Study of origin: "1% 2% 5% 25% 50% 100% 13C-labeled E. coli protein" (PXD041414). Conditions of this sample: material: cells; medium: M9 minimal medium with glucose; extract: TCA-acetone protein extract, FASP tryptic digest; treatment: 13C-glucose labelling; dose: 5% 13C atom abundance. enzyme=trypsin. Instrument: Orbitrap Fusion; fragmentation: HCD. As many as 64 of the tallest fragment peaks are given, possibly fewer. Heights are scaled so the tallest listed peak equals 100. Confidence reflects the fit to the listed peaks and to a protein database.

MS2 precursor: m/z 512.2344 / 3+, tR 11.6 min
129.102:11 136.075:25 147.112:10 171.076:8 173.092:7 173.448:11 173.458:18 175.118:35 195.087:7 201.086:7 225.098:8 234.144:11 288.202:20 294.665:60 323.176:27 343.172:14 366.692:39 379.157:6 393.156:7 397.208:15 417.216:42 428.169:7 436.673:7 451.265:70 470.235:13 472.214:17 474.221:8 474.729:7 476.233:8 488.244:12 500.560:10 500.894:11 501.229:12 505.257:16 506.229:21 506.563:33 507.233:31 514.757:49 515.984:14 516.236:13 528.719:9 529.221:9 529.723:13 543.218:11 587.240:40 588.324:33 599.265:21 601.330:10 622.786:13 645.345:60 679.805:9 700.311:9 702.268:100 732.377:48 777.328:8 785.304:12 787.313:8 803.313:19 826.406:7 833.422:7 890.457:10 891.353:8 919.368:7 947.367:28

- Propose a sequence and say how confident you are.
  * RGEEDDTSGHYLR - 0.99

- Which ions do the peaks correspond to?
  175.118 y1
288.202 y2
451.265 y3
588.324 y4
294.665 y4(2+)
645.345 y5
323.176 y5(2+)
732.377 y6
366.692 y6(2+)
833.422 y7
417.216 y7(2+)
474.729 y8(2+)
343.172 b3
472.214 b4
587.240 b5
702.268 b6
803.313 b7
947.367 b9
785.304 b7-H2O
393.156 b7-H2O(2+)
436.673 b8-H2O(2+)
919.368 a9
506.229 prec-H2O(3+)
195.087 int(GH)
136.075 immonium Y
506.563 prec-H2O(3+)+i

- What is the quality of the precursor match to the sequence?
  Computed m/z 512.2342, giving +0.4 ppm error.

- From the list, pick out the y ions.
  y1, y2, y3, y4, y5, y6, y7 and y8.

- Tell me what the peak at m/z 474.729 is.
  m/z 474.729 is due to y8(2+), that is, the last 8 residues (DTSGHYLR), charge 2+.

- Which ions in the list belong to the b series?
  b3, b4, b5, b6, b7 and b9.